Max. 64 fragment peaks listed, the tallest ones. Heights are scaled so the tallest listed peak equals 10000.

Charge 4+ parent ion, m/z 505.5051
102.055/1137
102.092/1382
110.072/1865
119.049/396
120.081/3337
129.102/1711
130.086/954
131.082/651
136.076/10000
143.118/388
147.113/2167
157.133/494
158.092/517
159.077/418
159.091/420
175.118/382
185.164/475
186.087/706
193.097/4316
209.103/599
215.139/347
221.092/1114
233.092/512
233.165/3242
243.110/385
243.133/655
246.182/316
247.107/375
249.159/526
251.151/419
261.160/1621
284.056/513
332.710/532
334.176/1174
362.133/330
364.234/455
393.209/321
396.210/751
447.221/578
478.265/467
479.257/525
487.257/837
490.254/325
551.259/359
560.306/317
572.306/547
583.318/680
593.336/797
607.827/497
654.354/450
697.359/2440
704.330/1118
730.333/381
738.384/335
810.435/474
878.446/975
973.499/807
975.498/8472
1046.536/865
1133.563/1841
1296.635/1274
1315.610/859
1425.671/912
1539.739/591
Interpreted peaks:
147.113	y1
246.182	y2
583.318	y5
654.354	y6
396.210	y7^2
878.446	y8
975.498	y9
1046.536	y10
1133.563	y11
1296.635	y12
1425.671	y13
221.092	b2
334.176	b3
129.102	y1-H2O
130.086	y1-NH3
704.330	y13-H2O^2
193.097	a2
131.082	int(SA-CO)
159.077	int(SA)
209.103	int(HA)
215.139	int(LE-CO)
233.165	int(IF-CO)
243.133	int(LE)
261.160	int(IF)
102.055	imm E
110.072	imm H
120.081	imm F
136.076	imm Y
Candidates:
* GYIFLEYSAPSHAHEAVK (0.99)
Modified residues: none
Formula: C94H135N23O27
Monoisotopic mass: 2017.9898 Da
Precursor error: +0.8 ppm
Bond coverage: 13 of 17
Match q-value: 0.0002
Protein match: Eukaryotic translation initiation factor 3 subunit B (eif3ba, X1WET9)
Location: 99-116
Protein's organism: Danio rerio
Residues whose order the peaks leave open: G1-Y2, F4-L5, H14-A16

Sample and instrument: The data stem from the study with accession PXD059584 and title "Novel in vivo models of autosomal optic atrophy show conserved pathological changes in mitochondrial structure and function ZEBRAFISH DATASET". Taxonomy: Danio rerio. Enzymatic digestion was performed using trypsin. Tandem mass spectra were obtained on Q Exactive. Where isotope peaks gave a fragment's charge, it was converted to its singly charged m/z.